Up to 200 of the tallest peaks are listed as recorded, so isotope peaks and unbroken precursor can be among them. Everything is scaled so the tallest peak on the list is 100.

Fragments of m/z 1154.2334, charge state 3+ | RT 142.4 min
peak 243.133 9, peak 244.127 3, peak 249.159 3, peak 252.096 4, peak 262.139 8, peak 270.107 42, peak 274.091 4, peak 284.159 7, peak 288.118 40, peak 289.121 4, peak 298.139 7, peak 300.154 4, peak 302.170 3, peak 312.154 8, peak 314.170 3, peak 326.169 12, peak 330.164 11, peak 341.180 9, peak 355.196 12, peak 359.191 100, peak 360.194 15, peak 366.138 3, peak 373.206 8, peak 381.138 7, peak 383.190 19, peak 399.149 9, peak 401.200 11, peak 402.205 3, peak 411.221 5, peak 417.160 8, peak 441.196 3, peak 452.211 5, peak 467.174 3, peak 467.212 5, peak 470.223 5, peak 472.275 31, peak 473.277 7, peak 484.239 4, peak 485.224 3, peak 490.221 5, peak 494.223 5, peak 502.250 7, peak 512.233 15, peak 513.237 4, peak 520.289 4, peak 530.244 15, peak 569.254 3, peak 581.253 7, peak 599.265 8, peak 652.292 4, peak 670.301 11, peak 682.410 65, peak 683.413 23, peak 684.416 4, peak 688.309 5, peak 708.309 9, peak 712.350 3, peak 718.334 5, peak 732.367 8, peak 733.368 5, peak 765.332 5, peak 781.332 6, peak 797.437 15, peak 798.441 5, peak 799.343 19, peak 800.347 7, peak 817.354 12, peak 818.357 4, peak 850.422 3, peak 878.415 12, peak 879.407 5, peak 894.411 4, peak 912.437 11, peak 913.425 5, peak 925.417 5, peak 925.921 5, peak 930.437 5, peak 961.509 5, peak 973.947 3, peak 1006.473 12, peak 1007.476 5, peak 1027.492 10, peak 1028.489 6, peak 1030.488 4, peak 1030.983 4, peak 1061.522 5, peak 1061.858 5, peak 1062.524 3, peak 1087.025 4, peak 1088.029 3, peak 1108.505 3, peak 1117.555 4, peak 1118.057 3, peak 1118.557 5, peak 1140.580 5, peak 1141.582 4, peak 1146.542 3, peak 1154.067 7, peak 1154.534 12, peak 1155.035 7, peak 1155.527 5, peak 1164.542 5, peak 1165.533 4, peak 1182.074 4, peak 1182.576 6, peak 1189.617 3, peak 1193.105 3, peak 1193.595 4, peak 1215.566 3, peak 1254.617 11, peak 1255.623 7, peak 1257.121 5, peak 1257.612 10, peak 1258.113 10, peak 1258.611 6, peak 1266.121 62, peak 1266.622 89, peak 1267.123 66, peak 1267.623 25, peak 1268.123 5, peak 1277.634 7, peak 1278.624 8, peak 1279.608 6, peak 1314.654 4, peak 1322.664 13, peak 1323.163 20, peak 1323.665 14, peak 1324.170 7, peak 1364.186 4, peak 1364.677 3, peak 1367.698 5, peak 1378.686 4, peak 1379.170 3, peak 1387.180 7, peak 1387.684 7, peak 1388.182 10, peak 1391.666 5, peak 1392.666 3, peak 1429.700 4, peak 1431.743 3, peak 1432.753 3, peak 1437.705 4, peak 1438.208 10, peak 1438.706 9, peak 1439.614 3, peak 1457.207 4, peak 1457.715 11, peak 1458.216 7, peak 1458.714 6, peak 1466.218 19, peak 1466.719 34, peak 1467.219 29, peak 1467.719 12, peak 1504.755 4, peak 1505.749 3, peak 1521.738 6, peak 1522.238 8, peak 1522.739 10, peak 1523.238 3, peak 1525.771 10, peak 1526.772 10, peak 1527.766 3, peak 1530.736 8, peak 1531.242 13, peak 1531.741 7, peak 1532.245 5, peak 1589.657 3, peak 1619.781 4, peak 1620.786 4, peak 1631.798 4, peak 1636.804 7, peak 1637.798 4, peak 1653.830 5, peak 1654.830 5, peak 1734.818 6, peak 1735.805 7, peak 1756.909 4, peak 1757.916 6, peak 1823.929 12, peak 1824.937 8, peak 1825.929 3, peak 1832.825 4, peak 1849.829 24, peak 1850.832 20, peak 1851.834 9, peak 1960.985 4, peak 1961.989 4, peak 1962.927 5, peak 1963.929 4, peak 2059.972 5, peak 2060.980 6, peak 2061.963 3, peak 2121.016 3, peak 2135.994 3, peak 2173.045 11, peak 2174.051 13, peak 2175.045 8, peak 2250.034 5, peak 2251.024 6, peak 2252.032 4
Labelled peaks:
ion	m/z
int. LE	243.133
y2-H2O	244.127
y2	262.139
b3-H2O	270.107
b3	288.118
b3 iso1	289.121
int. PAE	298.139
int. LEG	300.154
int. ESL-H2O	312.154
int. AEL	314.170
int. DPI	326.169
int. ESL	330.164
y3-H2O	341.180
y3	359.191
y3 iso1	360.194
a4	373.206
b4-H2O	383.190
b4	401.200
b4 iso1	402.205
int. EIPA	411.221
int. EGTE	417.160
int. DDPI	441.196
y4	472.275
y4 iso1	473.277
a5	502.250
b5-H2O	512.233
b5-H2O iso1	513.237
b5	530.244
b6-H2O	569.254
b7-H2O	670.301
y6	682.410
y6 iso1	683.413
y6 iso2	684.416
b7	688.309
int. PAELC(cam)H	708.309
y7	797.437
y7 iso1	798.441
b8-H2O	799.343
b8-H2O iso1	800.347
b8	817.354
b8 iso1	818.357
b9	930.437
b10	1027.492
b10 iso1	1028.489
y20(2+)	1117.555
y20(2+) iso1	1118.057
y20(2+) iso2	1118.557
y10	1140.580
y10 iso1	1141.582
y21(2+)	1182.074
y21(2+) iso1	1182.576
y11	1254.617
y11 iso1	1255.623
y23-H2O(2+)	1257.121
y23-NH3(2+)	1257.612
y23-NH3(2+) iso1	1258.113
y23-NH3(2+) iso2	1258.611
y23(2+)	1266.121
y23(2+) iso1	1266.622
y23(2+) iso2	1267.123
y23(2+) iso3	1267.623
y24(2+)	1322.664
y24(2+) iso1	1323.163
y24(2+) iso2	1323.665
y24(2+) iso3	1324.170
y12	1367.698
y25(2+)	1387.180
y25(2+) iso1	1387.684
y25(2+) iso2	1388.182
y26(2+)	1437.705
y26(2+) iso1	1438.208
y26(2+) iso2	1438.706
y27-H2O(2+)	1457.207
y27-NH3(2+)	1457.715
y27-NH3(2+) iso1	1458.216
y27-NH3(2+) iso2	1458.714
y27(2+)	1466.218
y27(2+) iso1	1466.719
y27(2+) iso2	1467.219
y27(2+) iso3	1467.719
y28-H2O(2+)	1521.738
y28-H2O(2+) iso1	1522.238
y28-H2O(2+) iso2	1522.739
y28-H2O(2+) iso3	1523.238
y14	1525.771
y14 iso1	1526.772
y14 iso2	1527.766
y28(2+)	1530.736
y28(2+) iso1	1531.242
y28(2+) iso2	1531.741
y28(2+) iso3	1532.245
y15-NH3	1636.804
y15-NH3 iso1	1637.798
y15	1653.830
y15 iso1	1654.830
y17	1823.929
y17 iso1	1824.937
y17 iso2	1825.929
y18	1960.985
y18 iso1	1961.989
y19	2121.016
Rank 1: AESLEGTEIPAELC(cam)HGIQGTLNLDDDPILPDK
Certainty: 0.99
PTMs: carbamidomethylation on C14
Theoretical neutral mass: 3459.6715 Da
Precursor error: +2.0 ppm
Bond coverage: 23 of 31
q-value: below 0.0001
Taxon: Sparus aurata
Neutral mass: 3459.678 Da

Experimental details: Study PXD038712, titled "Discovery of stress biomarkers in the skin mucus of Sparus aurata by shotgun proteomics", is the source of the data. Sample organism: Sparus aurata. The sample: material: skin mucus; treatment: hypoxia. Enzyme: trypsin. Acquisition was done on Q Exactive.